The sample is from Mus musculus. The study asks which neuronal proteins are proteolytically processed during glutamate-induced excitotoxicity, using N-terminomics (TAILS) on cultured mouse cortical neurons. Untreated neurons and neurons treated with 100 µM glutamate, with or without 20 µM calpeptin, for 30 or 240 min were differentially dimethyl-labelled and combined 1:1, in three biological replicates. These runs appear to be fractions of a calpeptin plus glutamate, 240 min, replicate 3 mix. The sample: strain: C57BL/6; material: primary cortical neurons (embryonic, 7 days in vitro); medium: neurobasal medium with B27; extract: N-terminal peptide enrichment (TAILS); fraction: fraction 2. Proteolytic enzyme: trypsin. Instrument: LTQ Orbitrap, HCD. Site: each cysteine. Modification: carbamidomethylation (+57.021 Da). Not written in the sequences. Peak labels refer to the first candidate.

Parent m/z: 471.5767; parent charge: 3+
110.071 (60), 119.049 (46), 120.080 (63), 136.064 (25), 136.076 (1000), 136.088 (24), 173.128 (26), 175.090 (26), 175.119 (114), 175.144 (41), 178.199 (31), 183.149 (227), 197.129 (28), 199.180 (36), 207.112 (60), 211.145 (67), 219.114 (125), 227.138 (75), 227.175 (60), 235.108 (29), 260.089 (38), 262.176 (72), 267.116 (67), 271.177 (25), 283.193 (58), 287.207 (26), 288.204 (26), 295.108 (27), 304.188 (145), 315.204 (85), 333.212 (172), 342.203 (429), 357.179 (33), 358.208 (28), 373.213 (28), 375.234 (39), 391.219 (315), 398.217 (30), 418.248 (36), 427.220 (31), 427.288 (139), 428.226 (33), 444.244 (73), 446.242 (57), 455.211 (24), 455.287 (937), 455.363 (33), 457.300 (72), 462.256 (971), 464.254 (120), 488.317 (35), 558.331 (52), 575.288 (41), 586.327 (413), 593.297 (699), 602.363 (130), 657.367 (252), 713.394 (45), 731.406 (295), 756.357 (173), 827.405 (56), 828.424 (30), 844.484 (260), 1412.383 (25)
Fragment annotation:
m/z 136.076: Imm-Y
m/z 199.180: a2
m/z 207.112: int. AY-CO
m/z 227.175: b2
m/z 235.108: int. AY
m/z 304.188: y2
m/z 315.204: int. ASK(+28.03)
m/z 342.203: b3
m/z 391.219: y3
m/z 444.244: y4-H2O
m/z 446.242: int. MASK(+28.03)
m/z 455.287: b4
m/z 462.256: y4
m/z 558.331: a5
m/z 575.288: y5-H2O
m/z 586.327: b5
m/z 593.297: y5
m/z 657.367: b6
m/z 756.357: y6
m/z 827.405: y7
Putative peptide: (+28.03)-VVDLMAYMASK(+28.03)E
ID confidence: fairly confident, 90%
Formula: C63H105N13O19S2 | Monoisotopic mass: 1411.7091 Da | Mass error: -0.6 ppm | Matched intensity: 67% | Cleavages seen: 9 of 11 | Measured neutral mass: 1411.708 Da | Stretches of unproven order: V1-V2, K11-E12